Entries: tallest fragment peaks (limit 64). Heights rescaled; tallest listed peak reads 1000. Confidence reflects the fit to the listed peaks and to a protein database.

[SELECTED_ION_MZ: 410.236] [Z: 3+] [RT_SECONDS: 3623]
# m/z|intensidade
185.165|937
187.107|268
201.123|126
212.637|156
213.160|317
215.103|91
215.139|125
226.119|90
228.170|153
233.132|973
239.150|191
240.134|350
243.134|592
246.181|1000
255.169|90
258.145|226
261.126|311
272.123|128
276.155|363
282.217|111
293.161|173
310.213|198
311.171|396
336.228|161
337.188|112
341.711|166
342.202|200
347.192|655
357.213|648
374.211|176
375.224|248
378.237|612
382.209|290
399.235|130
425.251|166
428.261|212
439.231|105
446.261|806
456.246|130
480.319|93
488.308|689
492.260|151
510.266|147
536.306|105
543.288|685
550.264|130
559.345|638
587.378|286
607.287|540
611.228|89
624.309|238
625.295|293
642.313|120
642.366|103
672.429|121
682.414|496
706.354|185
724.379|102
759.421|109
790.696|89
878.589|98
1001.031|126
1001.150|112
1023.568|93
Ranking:
#1 QKAAAGDVIEVK (prob. 0.99)
PTMs: none | Bond coverage: 6 of 11 | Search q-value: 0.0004 | Stretches of unproven order: Q1-A4, G6-D7, V11-K12
Fragment annotation: 228.170 y2-H2O, 239.150 b2-H2O, 240.134 b2-NH3, 246.181 y2, 272.123 internal-GDV, 311.171 b3-NH3, 342.202 internal-VIE, 357.213 y3-H2O, 375.224 y3, 382.209 b4-NH3, 399.235 b4, 488.308 y4, 492.260 b10++, 510.266 b6-NH3, 587.378 y5, 624.309 b7-H2O, 625.295 b7-NH3, 642.313 b7, 759.421 y7
Likely also present: M[+15.9949]LIVAEK/2 at m/z 410.24, with 261.126 b2, 276.155 y2, 347.192 y3, 374.211 b3, 446.261 y4, 559.345 y5, 672.429 y6

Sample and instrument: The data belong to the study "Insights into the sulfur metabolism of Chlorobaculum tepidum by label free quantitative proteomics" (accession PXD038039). Sample organism: Chlorobaculum tepidum TLS. Experimental condition: material: whole cell lysate; time: 20 hours post incubation. Protease for the digest: trypsin. Fragmentation type: HCD.